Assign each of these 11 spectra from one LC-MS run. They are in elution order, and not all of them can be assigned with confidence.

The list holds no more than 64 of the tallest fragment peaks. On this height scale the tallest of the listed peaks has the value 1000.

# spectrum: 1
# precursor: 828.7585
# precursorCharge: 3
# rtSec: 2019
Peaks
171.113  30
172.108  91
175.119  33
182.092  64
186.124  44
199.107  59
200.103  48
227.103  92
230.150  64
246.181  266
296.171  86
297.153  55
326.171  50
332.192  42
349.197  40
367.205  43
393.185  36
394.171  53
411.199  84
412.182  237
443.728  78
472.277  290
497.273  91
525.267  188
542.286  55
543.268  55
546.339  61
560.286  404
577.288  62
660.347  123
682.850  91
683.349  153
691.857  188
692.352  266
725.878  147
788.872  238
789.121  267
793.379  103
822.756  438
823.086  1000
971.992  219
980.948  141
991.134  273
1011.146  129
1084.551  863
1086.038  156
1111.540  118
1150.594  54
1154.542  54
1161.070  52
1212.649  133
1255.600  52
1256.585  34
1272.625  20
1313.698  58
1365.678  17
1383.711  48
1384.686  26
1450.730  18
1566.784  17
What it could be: {"QGKDIYTIDHTKPTPESTPEVK": 0.90}
Intensity explained: 68%
Taxon: Mus musculus
Peak assignments: [(171.113, "int. PT-CO"), (186.124, "int. GK"), (199.107, "int. PT"), (227.103, "int. PE"), (230.150, "int. TK"), (246.181, "y2"), (296.171, "b3-H2O"), (297.153, "b3-NH3"), (326.171, "int. PEV"), (411.199, "b4-H2O"), (412.182, "b4-NH3"), (443.728, "y8 2+"), (472.277, "y4"), (525.267, "b5-NH3"), (542.286, "b5"), (577.288, "b10-H2O 2+"), (660.347, "y6"), (691.857, "b12-H2O 2+"), (692.352, "b12-NH3 2+"), (725.878, "y13 2+"), (822.756, "prec-H2O 3+"), (823.086, "prec-NH3 3+"), (971.992, "y17 2+"), (1084.551, "y10"), (1086.038, "y19 2+"), (1111.540, "b20-NH3 2+"), (1154.542, "b10-NH3"), (1161.070, "b21-NH3 2+"), (1212.649, "y11"), (1255.600, "b11-NH3"), (1272.625, "b11"), (1313.698, "y12")]

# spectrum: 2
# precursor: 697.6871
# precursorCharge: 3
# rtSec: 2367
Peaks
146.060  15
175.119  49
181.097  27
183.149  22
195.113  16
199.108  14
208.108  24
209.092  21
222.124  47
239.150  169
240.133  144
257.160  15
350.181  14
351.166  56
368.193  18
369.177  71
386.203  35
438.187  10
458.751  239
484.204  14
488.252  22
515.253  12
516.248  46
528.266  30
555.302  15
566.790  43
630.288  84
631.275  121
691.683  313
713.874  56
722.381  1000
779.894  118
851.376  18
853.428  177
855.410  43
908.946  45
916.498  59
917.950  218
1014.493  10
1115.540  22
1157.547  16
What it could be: {"QKEFDPTITDGSLSGPSRR": 0.90}
Intensity explained: 90%
Taxon: Mus musculus
Peak assignments: [(175.119, "y1"), (181.097, "int. PT-H2O"), (199.108, "int. PT"), (239.150, "b2-H2O"), (240.133, "b2-NH3"), (257.160, "b2"), (368.193, "b3-H2O"), (369.177, "b3-NH3"), (386.203, "b3"), (458.751, "y9 2+"), (516.248, "b4-NH3"), (528.266, "int. PTITD"), (555.302, "y5-NH3"), (566.790, "y11 2+"), (630.288, "b5-H2O"), (631.275, "b5-NH3"), (691.683, "prec-H2O 3+"), (713.874, "y14-NH3 2+"), (722.381, "y14 2+"), (779.894, "y15 2+"), (853.428, "y16 2+"), (908.946, "y17-H2O 2+"), (916.498, "y9"), (917.950, "y17 2+"), (1014.493, "y10-NH3"), (1115.540, "y11-NH3"), (1157.547, "b10-H2O")]

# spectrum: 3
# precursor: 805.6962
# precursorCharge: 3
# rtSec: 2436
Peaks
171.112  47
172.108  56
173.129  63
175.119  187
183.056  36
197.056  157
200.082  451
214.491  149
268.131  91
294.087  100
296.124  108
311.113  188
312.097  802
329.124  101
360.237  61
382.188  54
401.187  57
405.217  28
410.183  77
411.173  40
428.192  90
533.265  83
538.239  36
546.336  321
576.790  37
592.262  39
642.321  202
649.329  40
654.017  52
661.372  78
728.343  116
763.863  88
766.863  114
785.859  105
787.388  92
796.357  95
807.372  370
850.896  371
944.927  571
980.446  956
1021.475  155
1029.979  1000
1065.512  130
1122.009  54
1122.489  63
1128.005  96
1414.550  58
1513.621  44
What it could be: unassigned

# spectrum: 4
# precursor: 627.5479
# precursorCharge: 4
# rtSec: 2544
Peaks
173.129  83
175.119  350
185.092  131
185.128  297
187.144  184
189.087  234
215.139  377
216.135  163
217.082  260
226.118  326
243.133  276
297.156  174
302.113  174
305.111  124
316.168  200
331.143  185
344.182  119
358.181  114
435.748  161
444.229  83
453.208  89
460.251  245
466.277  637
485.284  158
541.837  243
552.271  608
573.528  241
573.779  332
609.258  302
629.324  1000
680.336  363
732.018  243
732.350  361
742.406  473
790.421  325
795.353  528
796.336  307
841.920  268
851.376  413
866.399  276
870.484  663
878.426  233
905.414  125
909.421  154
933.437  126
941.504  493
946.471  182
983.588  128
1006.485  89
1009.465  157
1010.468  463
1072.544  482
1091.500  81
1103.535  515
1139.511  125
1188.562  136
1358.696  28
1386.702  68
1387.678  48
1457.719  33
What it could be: {"TDPSSEAHPQAPSVPQYHFQQR": 0.90}
Intensity explained: 25%
Taxon: Mus musculus
Peak assignments: [(175.119, "y1"), (189.087, "a2"), (217.082, "b2"), (358.181, "y5 2+"), (552.271, "y8 2+"), (573.528, "y20 4+"), (573.779, "y20 4+ isotope"), (732.018, "y19 3+"), (732.350, "y19 3+ isotope"), (841.920, "y14 2+"), (878.426, "y6"), (1006.485, "y7"), (1103.535, "y8"), (1386.702, "y11"), (1457.719, "y12")]

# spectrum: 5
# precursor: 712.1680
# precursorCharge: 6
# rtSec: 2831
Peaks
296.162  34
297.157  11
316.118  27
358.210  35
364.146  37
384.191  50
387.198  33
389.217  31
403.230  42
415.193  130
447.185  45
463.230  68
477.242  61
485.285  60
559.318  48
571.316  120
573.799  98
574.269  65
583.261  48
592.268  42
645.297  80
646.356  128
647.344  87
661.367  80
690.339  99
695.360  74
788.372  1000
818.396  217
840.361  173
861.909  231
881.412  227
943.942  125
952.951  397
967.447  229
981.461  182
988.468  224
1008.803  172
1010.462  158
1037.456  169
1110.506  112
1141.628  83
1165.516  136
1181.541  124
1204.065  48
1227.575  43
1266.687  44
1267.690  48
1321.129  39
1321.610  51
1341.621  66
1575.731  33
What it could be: {"FGSPHADQLGFSPSAQPHGHTFNQSSSSQWRQDALSSQR": 0.90}
Intensity explained: 22%
Taxon: Mus musculus
Peak assignments: [(297.157, "int. AQP"), (384.191, "int. PSAQ"), (477.242, "y4"), (661.367, "y6"), (818.396, "y14 2+"), (840.361, "b8"), (861.909, "y15 2+"), (1008.803, "y27 3+"), (1010.462, "b10"), (1204.065, "y21 2+"), (1321.129, "y23 2+"), (1341.621, "b13")]
Apparently also in the isolation window: ELAEDGYSGVEVR, charge 2, m/z 712.34; its peaks: y3 403.230, y5 559.318, y6 646.356, y9 981.461, y10 1110.506, y11 1181.541

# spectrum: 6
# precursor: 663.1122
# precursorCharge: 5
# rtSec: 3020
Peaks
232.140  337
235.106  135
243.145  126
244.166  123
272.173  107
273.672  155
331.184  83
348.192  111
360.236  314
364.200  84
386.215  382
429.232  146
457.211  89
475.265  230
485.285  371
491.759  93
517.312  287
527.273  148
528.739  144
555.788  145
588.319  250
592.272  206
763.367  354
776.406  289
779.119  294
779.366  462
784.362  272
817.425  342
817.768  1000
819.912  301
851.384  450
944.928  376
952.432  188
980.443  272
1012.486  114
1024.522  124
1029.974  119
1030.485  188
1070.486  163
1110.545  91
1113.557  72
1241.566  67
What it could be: no confident match

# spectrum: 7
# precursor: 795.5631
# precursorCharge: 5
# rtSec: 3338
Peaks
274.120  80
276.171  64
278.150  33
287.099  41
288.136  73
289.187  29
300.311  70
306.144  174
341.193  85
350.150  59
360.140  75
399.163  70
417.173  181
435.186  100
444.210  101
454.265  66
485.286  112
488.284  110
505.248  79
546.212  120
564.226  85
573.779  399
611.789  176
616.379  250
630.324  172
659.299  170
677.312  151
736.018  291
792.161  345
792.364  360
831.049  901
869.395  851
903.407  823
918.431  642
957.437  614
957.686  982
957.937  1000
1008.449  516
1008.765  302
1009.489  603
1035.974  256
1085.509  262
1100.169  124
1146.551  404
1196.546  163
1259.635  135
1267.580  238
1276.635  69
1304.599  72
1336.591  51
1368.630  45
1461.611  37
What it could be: no peptide assigned

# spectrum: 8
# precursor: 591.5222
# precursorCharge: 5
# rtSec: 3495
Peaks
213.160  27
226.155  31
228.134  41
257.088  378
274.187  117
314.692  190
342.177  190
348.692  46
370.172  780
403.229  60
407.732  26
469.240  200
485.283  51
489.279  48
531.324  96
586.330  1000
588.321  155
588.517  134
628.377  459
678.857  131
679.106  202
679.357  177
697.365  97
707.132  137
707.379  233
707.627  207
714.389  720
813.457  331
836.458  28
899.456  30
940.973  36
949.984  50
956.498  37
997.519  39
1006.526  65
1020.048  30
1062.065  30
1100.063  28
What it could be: no confident match

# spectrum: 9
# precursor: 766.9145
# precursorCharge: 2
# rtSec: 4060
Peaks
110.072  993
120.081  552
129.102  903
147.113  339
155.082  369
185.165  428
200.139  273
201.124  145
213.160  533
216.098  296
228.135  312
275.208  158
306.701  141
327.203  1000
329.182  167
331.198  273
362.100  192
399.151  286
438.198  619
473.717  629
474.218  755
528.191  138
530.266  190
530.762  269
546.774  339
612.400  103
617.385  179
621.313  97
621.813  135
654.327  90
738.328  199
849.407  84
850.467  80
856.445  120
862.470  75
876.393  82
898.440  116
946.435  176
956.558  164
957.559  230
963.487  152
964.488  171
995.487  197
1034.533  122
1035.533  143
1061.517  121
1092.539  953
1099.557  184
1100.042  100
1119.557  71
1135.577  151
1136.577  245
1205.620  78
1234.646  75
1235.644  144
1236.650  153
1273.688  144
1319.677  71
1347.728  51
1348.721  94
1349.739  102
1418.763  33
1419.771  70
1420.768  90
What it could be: not identified

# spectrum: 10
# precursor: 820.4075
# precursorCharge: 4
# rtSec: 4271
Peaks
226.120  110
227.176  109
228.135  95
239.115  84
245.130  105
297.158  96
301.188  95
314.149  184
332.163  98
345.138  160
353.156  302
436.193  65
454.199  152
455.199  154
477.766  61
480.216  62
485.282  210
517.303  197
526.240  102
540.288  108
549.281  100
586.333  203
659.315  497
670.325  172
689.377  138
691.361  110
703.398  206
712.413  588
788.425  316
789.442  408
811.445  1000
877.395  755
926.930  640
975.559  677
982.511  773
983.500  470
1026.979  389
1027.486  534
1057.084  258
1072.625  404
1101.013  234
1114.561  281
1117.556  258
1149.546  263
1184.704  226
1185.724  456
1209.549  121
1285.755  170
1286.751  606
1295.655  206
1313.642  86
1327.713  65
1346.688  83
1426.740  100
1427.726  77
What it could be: {"VIQNHLNYPFSIVSYADHFYHTDWRR": 0.90}
Intensity explained: 34%
Peak assignments: [(245.130, "y5 3+"), (314.149, "int. PFS-H2O"), (332.163, "int. PFS"), (517.303, "y3"), (540.288, "b9 2+"), (659.315, "y9 2+"), (877.395, "y13 2+"), (926.930, "y14 2+"), (982.511, "b8"), (1026.979, "y16 2+"), (1027.486, "y16 2+ isotope"), (1114.561, "b19-H2O 2+"), (1295.655, "b11-H2O"), (1313.642, "b11"), (1426.740, "b12")]

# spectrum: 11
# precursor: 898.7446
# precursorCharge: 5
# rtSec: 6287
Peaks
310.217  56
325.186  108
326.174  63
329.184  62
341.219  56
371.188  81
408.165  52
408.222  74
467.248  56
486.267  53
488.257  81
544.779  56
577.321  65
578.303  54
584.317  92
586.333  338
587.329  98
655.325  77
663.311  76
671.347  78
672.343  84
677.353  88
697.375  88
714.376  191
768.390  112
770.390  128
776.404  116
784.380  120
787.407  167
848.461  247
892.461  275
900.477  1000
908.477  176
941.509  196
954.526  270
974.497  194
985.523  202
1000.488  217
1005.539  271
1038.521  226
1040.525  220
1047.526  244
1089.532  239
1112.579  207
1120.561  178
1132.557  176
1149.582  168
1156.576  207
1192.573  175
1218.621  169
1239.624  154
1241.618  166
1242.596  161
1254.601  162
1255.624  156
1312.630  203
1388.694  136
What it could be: unknown

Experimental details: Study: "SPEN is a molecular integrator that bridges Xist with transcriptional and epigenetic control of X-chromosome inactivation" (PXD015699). Taxon: Mus musculus. The sample: material: nuclear extract; extract: GFP-trap immunoprecipitate. The protease used was trypsin. Spectra from Q Exactive HF-X, fragmentation method HCD.